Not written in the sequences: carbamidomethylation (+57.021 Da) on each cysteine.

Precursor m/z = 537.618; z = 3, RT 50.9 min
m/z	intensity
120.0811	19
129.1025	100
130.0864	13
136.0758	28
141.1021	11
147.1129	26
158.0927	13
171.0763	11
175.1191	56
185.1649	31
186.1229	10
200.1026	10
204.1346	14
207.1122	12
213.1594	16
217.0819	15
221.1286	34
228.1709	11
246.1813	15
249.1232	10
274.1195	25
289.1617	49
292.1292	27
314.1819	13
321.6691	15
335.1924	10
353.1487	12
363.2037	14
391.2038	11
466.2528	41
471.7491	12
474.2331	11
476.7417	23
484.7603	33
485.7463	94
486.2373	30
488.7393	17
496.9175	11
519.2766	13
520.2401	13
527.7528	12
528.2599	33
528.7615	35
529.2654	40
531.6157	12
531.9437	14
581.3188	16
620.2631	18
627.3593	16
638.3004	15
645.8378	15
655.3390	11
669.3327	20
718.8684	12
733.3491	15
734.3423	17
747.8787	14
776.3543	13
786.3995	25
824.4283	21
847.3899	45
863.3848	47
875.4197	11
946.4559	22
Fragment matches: y1-NH3 at 158.0927, y1 at 175.1191, y6²⁺ at 314.1819, b5²⁺ at 321.6691, y13³⁺ at 466.2528, y10-NH3²⁺ at 476.7417, b4 at 486.2373, parent-H2O³⁺ at 531.6157, parent-NH3³⁺ at 531.9437, y6 at 627.3593, b13²⁺ at 669.3327, b14²⁺ at 718.8684, y14-NH3²⁺ at 747.8787
Proposed sequence: VDRDRPSSAPANAVR (highly likely)
Formula: C65H111N25O23
Monoisotopic mass: 1609.8285 Da
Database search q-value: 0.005
Observed mass: 1609.832 Da
Order not shown by the fragments: V1-D2, R3-D4, P6-A9, P10-A13
Probably co-isolated: KVNIDTDNR, charge 2, m/z 537.78; its peaks: b2 at 228.1709, y2 at 289.1617, y5 at 620.2631, y6 at 733.3491, b7 at 786.3995, y7 at 847.3899, y8 at 946.4559

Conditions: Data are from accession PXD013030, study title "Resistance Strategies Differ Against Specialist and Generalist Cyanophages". The peptides come from proteins digested with trypsin. Recorded with HCD fragmentation (instrument: Q Exactive).